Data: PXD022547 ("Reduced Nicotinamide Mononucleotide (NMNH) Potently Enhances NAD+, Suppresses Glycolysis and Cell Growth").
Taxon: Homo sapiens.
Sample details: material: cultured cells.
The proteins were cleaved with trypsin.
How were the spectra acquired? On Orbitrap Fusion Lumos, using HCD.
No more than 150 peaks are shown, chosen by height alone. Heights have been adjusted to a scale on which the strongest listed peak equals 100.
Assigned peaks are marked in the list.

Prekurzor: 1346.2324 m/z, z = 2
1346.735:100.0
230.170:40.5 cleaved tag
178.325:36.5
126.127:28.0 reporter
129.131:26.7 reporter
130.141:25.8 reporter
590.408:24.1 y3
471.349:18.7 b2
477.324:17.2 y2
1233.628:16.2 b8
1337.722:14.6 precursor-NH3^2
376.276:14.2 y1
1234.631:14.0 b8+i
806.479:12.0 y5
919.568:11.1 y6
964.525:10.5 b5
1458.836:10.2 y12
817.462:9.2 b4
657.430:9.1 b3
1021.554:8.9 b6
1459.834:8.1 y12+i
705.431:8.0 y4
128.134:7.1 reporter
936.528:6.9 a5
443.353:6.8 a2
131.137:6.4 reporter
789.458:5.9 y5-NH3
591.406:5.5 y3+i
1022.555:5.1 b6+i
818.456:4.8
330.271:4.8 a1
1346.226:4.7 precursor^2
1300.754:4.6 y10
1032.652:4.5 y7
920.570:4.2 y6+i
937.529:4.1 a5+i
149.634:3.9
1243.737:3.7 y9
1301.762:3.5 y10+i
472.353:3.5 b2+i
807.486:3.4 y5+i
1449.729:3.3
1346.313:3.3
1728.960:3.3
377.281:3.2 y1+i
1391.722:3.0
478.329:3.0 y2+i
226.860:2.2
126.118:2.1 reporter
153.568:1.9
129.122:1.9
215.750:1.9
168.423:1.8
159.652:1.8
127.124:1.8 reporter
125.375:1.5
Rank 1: K(+229.16)IWC(+57.02)FGPDGTGPNILTDITK(+229.16)
Assignment confidence: 0.95
Formula: C117[13C]8H197N27[15N]2O34S | Monoisotopic mass: 2690.4508 Da | Precursor error: -0.2 ppm | Matched intensity: 71% | Bonds covered: 15 of 19 | Source protein: Elongation factor 2 (EEF2, P13639) | Stretches of unproven order: K1-I2, P7-D8, G9-T10, P12-N13